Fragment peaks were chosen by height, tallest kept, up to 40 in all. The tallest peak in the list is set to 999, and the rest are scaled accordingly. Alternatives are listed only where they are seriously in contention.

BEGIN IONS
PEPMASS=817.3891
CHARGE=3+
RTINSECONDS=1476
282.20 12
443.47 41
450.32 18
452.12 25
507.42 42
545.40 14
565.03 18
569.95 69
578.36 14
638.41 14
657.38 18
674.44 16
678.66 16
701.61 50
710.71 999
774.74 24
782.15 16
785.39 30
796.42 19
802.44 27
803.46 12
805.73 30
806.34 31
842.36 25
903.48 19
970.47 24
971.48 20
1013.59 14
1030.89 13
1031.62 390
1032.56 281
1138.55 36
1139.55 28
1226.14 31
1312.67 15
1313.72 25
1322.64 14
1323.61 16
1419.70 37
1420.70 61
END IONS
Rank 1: [TMT6plex]-VSEEQTQPPSPAGAGM[Oxidation]STAM[Oxidation]GR
Confidence: firm
Modified residues: a TMT 6/10/11-plex tag on the N-terminus, oxidation on M16 and oxidation on M20; Chemical formula: C96[13C]4H165N28[15N]O38S2; Calculated monoisotopic mass: 2449.1416 Da; Mass error: +1.6 ppm; Share of listed intensity explained: 80%; Bonds covered: 9 of 21; Source protein: Gamma-interferon-inducible protein 16 (IFI16, Q16666); Position in protein: 144-165; Protein's organism: Homo sapiens; Neutral mass: 2449.145 Da; Stretches of unproven order: V1-E3, P9-S10, P11-A12, G13-A14, G15-R22
What each peak is:
710.71 y15^2
1031.62 b7
1032.56 b7 13C
569.95 y12^2
701.61 y15-H2O^2
1419.70 y15
1138.55 y12
1139.55 y12 13C
802.44 b5
842.36 y8
970.47 y10
774.74 y16^2
903.48 b6
674.44 b4
1312.67 b10
545.40 b3
1322.64 y14
803.46 b5 13C

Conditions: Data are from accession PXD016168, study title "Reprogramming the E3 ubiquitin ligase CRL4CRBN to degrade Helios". Source organism: Homo sapiens. Digestion enzyme: trypsin. Acquired on Orbitrap Fusion Lumos with CID. Fragments were measured at unit resolution, so match them within 0.5 m/z.